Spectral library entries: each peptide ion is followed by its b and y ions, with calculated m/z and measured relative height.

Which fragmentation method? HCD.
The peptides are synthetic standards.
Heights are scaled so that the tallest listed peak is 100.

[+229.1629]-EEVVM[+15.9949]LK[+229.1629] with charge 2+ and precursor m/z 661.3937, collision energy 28
(359.21, 79) b1
(376.28, 79) y1
(488.26, 100) b2
(489.36, 34) y2
(587.32, 89) b3
(636.40, 41) y3
(686.39, 80) b4
(735.46, 39) y4
(833.43, 19) b5
(946.51, 11) b6
(963.57, 21) y6

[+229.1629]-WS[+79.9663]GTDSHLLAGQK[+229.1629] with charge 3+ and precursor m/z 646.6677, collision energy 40
(376.28, 100) y1
(416.25, 11) b1
(504.33, 17) y2
(540.72, 32) b7^2
(561.36, 87) y3
(597.26, 4) b8^2
(632.39, 98) y4
(741.32, 3) b4
(745.48, 66) y5
(856.34, 15) b5
(858.56, 18) y6
(943.38, 14) b6

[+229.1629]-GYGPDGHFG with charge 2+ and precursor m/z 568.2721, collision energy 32
(223.11, 11) y2
(287.19, 2) b1
(360.17, 9) y3
(417.19, 9) y4
(450.26, 5) b2
(457.22, 100) b7^2
(507.28, 7) b3
(530.76, 19) b8^2
(629.27, 1) y6
(686.29, 1) y7
(719.36, 30) b5
(776.38, 72) b6
(913.44, 9) b7

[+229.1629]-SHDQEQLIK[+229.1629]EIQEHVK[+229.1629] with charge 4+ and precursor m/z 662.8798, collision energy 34
(285.15, 4) b3^2
(306.71, 48) y3^2
(317.20, 6) b1
(349.18, 33) b4^2
(371.23, 12) y4^2
(376.28, 90) y1
(413.70, 34) b5^2
(435.26, 7) y5^2
(454.26, 7) b2
(475.34, 75) y2
(477.73, 100) b6^2
(490.30, 3) y8^3
(491.80, 18) y6^2
(513.30, 28) b9^3
(528.00, 5) y9^3
(534.27, 42) b7^2
(556.32, 52) y7^2
(565.69, 6) y10^3
(569.29, 33) b3
(590.81, 5) b8^2
(594.01, 11) b11^3
(608.38, 9) y11^3
(612.40, 35) y3
(636.69, 13) b12^3
(651.39, 7) y12^3
(679.71, 11) b13^3
(694.08, 9) y13^3
(697.35, 5) b4
(725.39, 19) b14^3
(734.95, 26) y8^2
(741.45, 20) y4
(758.41, 12) b15^3
(769.44, 8) b9^2
(791.49, 25) y9^2
(826.39, 10) b5
(833.96, 21) b10^2
(848.03, 14) y10^2
(869.50, 14) y5
(890.50, 13) b11^2
(912.06, 6) y11^2
(1019.05, 21) b13^2
(1067.53, 3) b7
(1111.63, 4) y7

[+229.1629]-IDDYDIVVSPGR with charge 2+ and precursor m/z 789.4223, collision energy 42
(175.12, 39) y1
(232.14, 3) y2
(329.19, 43) y3
(343.25, 24) b1
(416.23, 24) y4
(458.28, 32) b2
(515.29, 12) y5
(573.31, 51) b3
(614.36, 10) y6
(727.45, 57) y7
(736.37, 7) b4
(842.47, 4) y8
(851.40, 100) b5
(964.48, 34) b6
(1005.54, 22) y9
(1063.55, 14) b7
(1120.56, 11) y10
(1162.62, 3) b8
(1235.59, 6) y11
(1403.73, 3) b11

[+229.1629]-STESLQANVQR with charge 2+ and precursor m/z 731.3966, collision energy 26
(175.12, 100) y1
(303.18, 16) y2
(317.20, 56) b1
(402.25, 11) y3
(418.25, 26) b2
(516.29, 15) y4
(547.29, 85) b3
(587.33, 24) y5
(634.32, 27) b4
(715.38, 20) y6
(747.41, 25) b5
(875.47, 25) b6
(915.50, 35) y8
(946.50, 16) b7
(1060.55, 19) b8
(1145.59, 24) y10
(1159.62, 21) b9
(1287.67, 28) b10

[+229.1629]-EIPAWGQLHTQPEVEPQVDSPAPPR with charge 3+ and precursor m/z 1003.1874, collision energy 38
(175.12, 5) y1
(272.17, 2) y2
(359.21, 49) b1
(369.22, 18) y3
(472.30, 63) b2
(532.28, 3) y10^2
(537.31, 12) y5
(569.35, 4) b3
(624.35, 100) y6
(631.35, 25) b9^2
(640.39, 46) b4
(681.87, 25) b10^2
(739.37, 6) y7
(745.90, 16) b11^2
(759.38, 1) y14^2
(794.43, 2) b12^2
(826.47, 14) b5
(838.44, 3) y8
(858.95, 5) b13^2
(883.49, 17) b6
(908.48, 4) b14^2
(942.47, 2) y17^2
(966.50, 2) y9
(973.00, 3) b15^2
(1011.55, 47) b7
(1063.55, 43) y10
(1124.63, 37) b8
(1192.60, 10) y11
(1261.69, 2) b9
(1291.66, 7) y12
(1420.71, 4) y13
(1517.76, 37) y14
(1645.82, 4) y15
(1746.87, 4) y16

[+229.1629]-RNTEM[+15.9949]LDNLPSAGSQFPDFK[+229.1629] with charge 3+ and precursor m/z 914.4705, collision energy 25
(368.22, 16) y4^2
(376.28, 16) y1
(441.75, 7) y5^2
(523.34, 26) y2
(553.28, 42) b7^2
(577.81, 5) y8^2
(610.30, 16) b8^2
(666.84, 51) b9^2
(705.37, 40) y11^2
(715.37, 5) b10^2
(735.42, 100) y4
(758.89, 9) b11^2
(794.40, 19) b12^2
(822.91, 7) b13^2
(866.43, 7) b14^2
(877.44, 7) b5
(882.49, 42) y5
(930.46, 33) b15^2
(990.52, 9) b6
(1003.99, 58) b16^2
(1010.55, 5) y6
(1097.58, 7) y7
(1110.03, 9) b18^2
(1154.60, 16) y8
(1219.59, 7) b8
(1312.67, 5) y10
(1332.68, 19) b9
(1409.73, 16) y11
(1636.85, 7) y13

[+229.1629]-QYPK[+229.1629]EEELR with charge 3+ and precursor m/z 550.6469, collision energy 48
(175.12, 100) y1
(288.20, 43) y2
(358.23, 81) b1
(417.25, 16) y3
(488.31, 16) b4^2
(521.29, 37) b2
(546.29, 14) y4
(552.83, 10) b5^2
(565.32, 8) y7^2
(617.35, 11) b6^2
(646.86, 4) y8^2
(675.33, 5) y5
(681.87, 5) b7^2
(1129.64, 3) y7
(1292.70, 1) y8

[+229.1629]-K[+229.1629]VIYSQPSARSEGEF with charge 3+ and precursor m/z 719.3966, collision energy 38
(166.09, 20) y1
(294.22, 45) b1^2
(343.75, 88) b2^2
(400.29, 100) b3^2
(481.83, 49) b4^2
(490.23, 4) y9^2
(525.34, 35) b5^2
(587.43, 18) b1
(589.37, 47) b6^2
(681.41, 7) b8^2
(686.50, 13) b2
(716.93, 4) b9^2
(724.33, 3) y6
(795.36, 4) y7
(799.58, 9) b3
(882.40, 10) y8
(962.64, 6) b4
(979.45, 59) y9
(996.05, 2) b14^2
(1049.68, 6) b5
(1107.51, 4) y10
(1177.73, 6) b6
(1194.54, 17) y11
(1357.60, 14) y12
(1470.69, 5) y13
(1569.75, 3) y14

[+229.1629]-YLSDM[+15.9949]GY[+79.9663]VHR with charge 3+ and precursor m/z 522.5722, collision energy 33
(156.59, 6) y2^2
(175.12, 55) y1
(206.13, 7) y3^2
(312.18, 45) y2
(327.64, 11) y4^2
(356.15, 42) y5^2
(393.23, 46) b1
(411.25, 64) y3
(429.67, 32) y6^2
(487.18, 7) y7^2
(506.32, 46) b2
(530.70, 3) y8^2
(593.35, 49) b3
(654.28, 24) y4
(708.38, 100) b4
(711.30, 80) y5
(855.41, 5) b5
(858.33, 3) y6
(912.43, 7) b6